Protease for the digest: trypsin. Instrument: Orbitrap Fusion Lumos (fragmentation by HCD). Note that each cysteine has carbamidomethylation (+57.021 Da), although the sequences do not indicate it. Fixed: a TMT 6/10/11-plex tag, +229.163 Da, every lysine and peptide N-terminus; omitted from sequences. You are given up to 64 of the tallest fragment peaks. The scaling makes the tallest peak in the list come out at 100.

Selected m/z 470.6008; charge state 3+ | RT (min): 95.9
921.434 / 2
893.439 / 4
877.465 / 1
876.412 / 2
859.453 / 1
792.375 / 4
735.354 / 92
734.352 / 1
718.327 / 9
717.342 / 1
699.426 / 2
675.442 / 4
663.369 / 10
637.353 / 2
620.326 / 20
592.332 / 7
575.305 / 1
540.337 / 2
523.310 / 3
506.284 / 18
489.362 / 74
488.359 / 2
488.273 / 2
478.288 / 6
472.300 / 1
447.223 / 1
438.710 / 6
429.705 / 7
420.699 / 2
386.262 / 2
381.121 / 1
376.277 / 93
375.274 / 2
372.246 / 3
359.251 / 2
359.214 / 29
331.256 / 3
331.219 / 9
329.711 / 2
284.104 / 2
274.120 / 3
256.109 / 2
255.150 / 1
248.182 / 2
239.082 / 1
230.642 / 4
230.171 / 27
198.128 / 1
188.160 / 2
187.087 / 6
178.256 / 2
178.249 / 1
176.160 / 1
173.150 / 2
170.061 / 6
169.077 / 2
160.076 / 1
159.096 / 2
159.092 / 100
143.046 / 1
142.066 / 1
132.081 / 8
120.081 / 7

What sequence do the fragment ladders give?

The 3+ precursor ion, m/z 470.6008, has neutral mass 1408.781 Da.

Reading the y ions from the C-terminus, with water plus a proton (19.018) as the start:
y1 376.277: +357.259 = K(+229.16)
y2 489.362: +113.085 = L/I
y3 675.442: +186.080 = W
The last y ion falls 734.35 short of MH+, which corresponds to a gap that this step does not resolve

b series, N-terminal end first, starting from the mass of a proton (1.007):
b1 359.214: +358.207 = E with the terminal +229.16
b2 506.284: +147.070 = F
b3 620.326: +114.042 = N
b4 735.354: +115.028 = D
b5 921.434: +186.080 = W
From the end of the b ladder to the whole peptide (MH+, less water): 470.34 = a gap that fits K(+229.16) + L/I (order open)

EFNDWLK is the matched peptide, and its calculated mass is 1408.776 Da. Note that the steps do not separate L from I.

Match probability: 0.99
Interpreted peaks: 376.28 -> y1 +K, 489.36 -> y2 +L, 675.44 -> y3 +W, 359.21 -> b1 +E, 506.28 -> b2 +F, 620.33 -> b3 +N, 735.35 -> b4 +D, 921.43 -> b5 +W, 359.25 -> y1-NH3, 329.71 -> y3-NH3++, 488.27 -> b2-H2O, 717.34 -> b4-H2O, 718.33 -> b4-NH3, 331.22 -> a1, 478.29 -> a2, 592.33 -> a3, 893.44 -> a5, 120.08 -> imm F, 159.09 -> imm W, 230.17 -> tag ion